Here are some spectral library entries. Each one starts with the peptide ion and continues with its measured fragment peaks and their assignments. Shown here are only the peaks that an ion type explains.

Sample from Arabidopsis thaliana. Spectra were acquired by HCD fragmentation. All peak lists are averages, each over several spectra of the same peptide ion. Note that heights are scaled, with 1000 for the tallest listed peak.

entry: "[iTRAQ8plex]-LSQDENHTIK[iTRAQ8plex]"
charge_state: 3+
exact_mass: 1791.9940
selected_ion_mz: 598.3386
mz_array: [110.0711, 305.2111, 390.2989, 418.2933, 451.3151, 487.3166, 505.3250, 564.3995, 665.4492, 748.4113, 877.4582, 991.5000]
intensity_array: [1000, 129, 64, 296, 306, 47, 85, 99, 78, 179, 96, 170]
annotation: ["imm. H", "whole tag", "a1", "b1", "y1", "b2-H2O", "b2", "y2", "y3", "b4", "b5", "b6"]
Posterior probability: 99%

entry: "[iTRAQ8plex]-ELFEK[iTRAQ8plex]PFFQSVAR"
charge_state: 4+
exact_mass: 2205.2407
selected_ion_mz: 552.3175
mz_array: [102.0546, 175.1178, 305.2092, 432.2525, 434.2494, 547.3325, 692.3862, 694.4094, 707.3770, 951.5000]
intensity_array: [308, 269, 238, 327, 1000, 715, 218, 268, 463, 380]
annotation: ["imm. E", "y1", "whole tag", "y4", "b1", "b2", "y9^2", "b3", "y6", "y8"]
Posterior probability: 99%

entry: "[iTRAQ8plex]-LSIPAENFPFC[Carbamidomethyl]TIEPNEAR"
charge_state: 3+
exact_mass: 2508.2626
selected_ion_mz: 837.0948
mz_array: [141.1020, 169.0967, 175.1186, 212.1020, 217.1329, 245.1280, 246.1557, 298.1394, 412.1819, 418.2930, 487.3138, 505.3235, 569.2665, 586.2933, 590.4129, 600.3981, 618.4085, 715.3350, 828.4211, 929.4667]
intensity_array: [289, 319, 502, 230, 668, 350, 426, 278, 345, 803, 842, 901, 217, 1000, 269, 530, 759, 247, 195, 270]
annotation: ["internal PA-CO", "internal PA", "y1", "internal PN", "internal FP-CO", "internal FP", "y2", "internal PAE", "internal PAEN", "b1", "b2-H2O", "b2", "y5-NH3", "y5", "a3", "b3-H2O", "b3", "y6", "y7", "y8"]
Posterior probability: 99%

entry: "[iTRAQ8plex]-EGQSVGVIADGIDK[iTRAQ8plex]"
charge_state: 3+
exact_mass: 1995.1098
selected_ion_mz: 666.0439
mz_array: [185.1278, 187.0713, 244.0927, 305.2094, 434.2516, 451.3142, 491.2733, 566.3418, 591.3360, 619.3319, 678.3682, 688.3533, 706.3642, 736.4466, 777.4380, 787.4186, 805.4306, 851.4749, 862.4536, 933.5252, 961.5201]
intensity_array: [68, 72, 68, 114, 446, 431, 171, 332, 85, 389, 104, 364, 514, 124, 90, 96, 202, 70, 1000, 130, 301]
annotation: ["internal IA", "internal AD", "internal ADG", "whole tag", "b1", "y1", "b2", "y2", "a3", "b3", "a4", "b4-H2O", "b4", "y4", "a5", "b5-H2O", "b5", "y5", "b6", "a7", "b7"]
Posterior probability: 99%